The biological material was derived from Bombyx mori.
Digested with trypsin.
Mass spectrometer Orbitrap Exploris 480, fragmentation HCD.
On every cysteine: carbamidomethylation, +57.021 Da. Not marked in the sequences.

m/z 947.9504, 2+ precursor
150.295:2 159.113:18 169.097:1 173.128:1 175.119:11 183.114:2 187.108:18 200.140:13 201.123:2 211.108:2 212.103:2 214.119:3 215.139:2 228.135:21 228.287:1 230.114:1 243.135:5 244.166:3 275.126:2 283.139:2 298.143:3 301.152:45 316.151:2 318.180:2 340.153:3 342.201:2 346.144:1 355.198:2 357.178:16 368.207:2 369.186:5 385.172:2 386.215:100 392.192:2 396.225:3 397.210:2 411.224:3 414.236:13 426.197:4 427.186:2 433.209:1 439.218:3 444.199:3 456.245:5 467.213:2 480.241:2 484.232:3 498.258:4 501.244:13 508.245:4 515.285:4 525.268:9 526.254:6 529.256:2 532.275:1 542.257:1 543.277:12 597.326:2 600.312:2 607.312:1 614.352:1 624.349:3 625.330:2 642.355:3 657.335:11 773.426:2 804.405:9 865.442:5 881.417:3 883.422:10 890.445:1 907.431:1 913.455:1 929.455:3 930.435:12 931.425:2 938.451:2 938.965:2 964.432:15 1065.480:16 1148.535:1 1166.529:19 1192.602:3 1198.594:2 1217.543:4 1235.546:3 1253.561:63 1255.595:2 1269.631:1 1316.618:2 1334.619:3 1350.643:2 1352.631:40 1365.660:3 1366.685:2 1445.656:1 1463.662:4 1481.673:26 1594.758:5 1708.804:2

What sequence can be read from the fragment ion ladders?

Precursor m/z 947.9504, charge 2+, neutral mass 1893.886 Da.

The y series is read from the C-terminus and starts from water plus a proton (19.018):
y1 175.119: +156.101 = R
y3 386.215: +211.096 = a gap, perhaps N + P
y4 501.244: +115.029 = D
y5 600.312: +99.068 = V
y6 657.335: +57.023 = G
y7 804.405: +147.070 = F
y8 964.432: +160.027 = C(+57.02)
y9 1065.480: +101.048 = T
y10 1166.529: +101.049 = T
y11 1253.561: +87.032 = S
y12 1352.631: +99.070 = V
y13 1481.673: +129.042 = E
y14 1594.758: +113.085 = L/I
y15 1708.804: +114.046 = N
Delta (MH+ - last y): 186.09 = a gap, perhaps W, or S + V

b ladder as read from the N-terminus, with a proton (1.007) as the base:
b2 187.108: +186.101 = a gap, perhaps S + V
b3 301.152: +114.044 = N
b4 414.236: +113.084 = L/I
b5 543.277: +129.041 = E

These steps get as far as [gap 186.101]NLEVSTTCFGVD[gap 211.096]R, leaving the gaps open. L is written for L/I.

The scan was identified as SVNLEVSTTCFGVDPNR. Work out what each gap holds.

Gap 186.101 -> SV (186.100)
Gap 211.096 -> PN (211.096)
Calculated mass 1893.889 Da; observed 1893.886 Da.

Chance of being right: 0.99
Peak labels:
159.113  a_2
169.097  b_2-H2O
175.119  y_1
187.108  b_2
200.140  int(NL-CO)
212.103  int(PN)
214.119  int(VN)
215.139  int(LE-CO)
228.135  int(NL)
243.135  int(LE)
283.139  b_3-H2O
298.143  int(EVS-H2O)
301.152  b_3
316.151  int(EVS)
342.201  int(LEV)
357.178  int(NLE)
368.207  y_3-H2O
369.186  y_3-NH3
386.215  y_3
396.225  b_4-H2O
397.210  b_4-NH3
414.236  b_4
426.197  int(VDPN)
456.245  int(VNLE)
501.244  y_4
515.285  a_5
525.268  b_5-H2O
526.254  b_5-NH3
543.277  b_5
600.312  y_5
657.335  y_6
804.405  y_7
964.432  y_8
1065.480  y_9
1166.529  y_10
1235.546  y_11-H2O
1253.561  y_11
1334.619  y_12-H2O
1352.631  y_12
1463.662  y_13-H2O
1481.673  y_13
1594.758  y_14
1708.804  y_15